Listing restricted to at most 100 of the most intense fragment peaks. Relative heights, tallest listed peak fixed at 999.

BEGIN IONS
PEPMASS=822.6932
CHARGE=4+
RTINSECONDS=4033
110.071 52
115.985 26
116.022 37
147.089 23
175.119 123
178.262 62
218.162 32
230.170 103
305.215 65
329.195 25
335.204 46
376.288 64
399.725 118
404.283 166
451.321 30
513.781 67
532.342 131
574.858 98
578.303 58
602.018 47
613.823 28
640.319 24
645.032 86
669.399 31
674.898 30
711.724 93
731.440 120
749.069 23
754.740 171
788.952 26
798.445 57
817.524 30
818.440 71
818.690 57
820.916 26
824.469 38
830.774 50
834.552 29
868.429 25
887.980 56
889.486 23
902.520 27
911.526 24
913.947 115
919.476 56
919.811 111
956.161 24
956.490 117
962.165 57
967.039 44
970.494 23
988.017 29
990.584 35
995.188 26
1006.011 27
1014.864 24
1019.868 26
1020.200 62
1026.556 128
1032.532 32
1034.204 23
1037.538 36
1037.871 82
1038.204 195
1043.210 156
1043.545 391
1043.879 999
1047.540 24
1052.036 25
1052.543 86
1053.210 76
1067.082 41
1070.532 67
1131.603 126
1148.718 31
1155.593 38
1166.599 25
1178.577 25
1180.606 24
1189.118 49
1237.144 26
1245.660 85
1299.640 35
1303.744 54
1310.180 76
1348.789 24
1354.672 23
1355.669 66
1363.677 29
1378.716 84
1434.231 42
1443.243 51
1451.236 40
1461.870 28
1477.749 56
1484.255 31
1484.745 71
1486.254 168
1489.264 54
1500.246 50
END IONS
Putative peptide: (tmtpro)-VQHELDEAEERADIAESQVNK(tmtpro)LR 99%
Elemental formula: C127[13C]14H233N37[15N]4O48
Theoretical neutral mass: 3286.7403 Da
Error: +1.0 ppm
Intensity explained: 48%
Residues whose order the peaks leave open: S17-V19, N20-L22
Matched peaks: immonium H = 110.071, y1+ = 175.119, whole tag = 305.215, b3++ = 335.204, a1+ = 376.288, b4++ = 399.725, b1+ = 404.283, b6++ = 513.781, b2+ = 532.342, y7++ = 574.858, b7++ = 578.303, y13+++ = 602.018, b8++ = 613.823, y14+++ = 645.032, b3+ = 669.399, y9++ = 674.898, y16+++ = 711.724, y10++ = 731.440, y17+++ = 754.740, y11++ = 788.952, b4+ = 798.445, y4-NH3+ = 817.524, precursor-NH3++++ = 818.440, precursor-NH3++++ isotope = 818.690, b11++ = 820.916, y12++ = 824.469, y19+++ = 830.774, y4+ = 834.552, y13++ = 902.520, b5+ = 911.526, b13++ = 913.947, y21+++ = 919.476, y21+++ isotope = 919.811, y22+++ = 962.165, y14++ = 967.039, b14++ = 970.494, b15++ = 1006.011, b6+ = 1026.556, y16++ = 1067.082, b16++ = 1070.532, y17++ = 1131.603, y7+ = 1148.718, b7+ = 1155.593, y18-NH3++ = 1180.606, y18++ = 1189.118, y19-NH3++ = 1237.144, y19++ = 1245.660, y20++ = 1310.180, y9+ = 1348.789, b9+ = 1355.669, y21++ = 1378.716, y22-NH3++ = 1434.231, y10+ = 1461.870

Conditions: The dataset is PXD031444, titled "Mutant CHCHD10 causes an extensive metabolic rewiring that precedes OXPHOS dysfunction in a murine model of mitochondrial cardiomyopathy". Organism(s): Mus musculus. Sample conditions: material: heart. Peptides were produced with trypsin as the protease. Instrument: Orbitrap Fusion Lumos (fragmentation by HCD).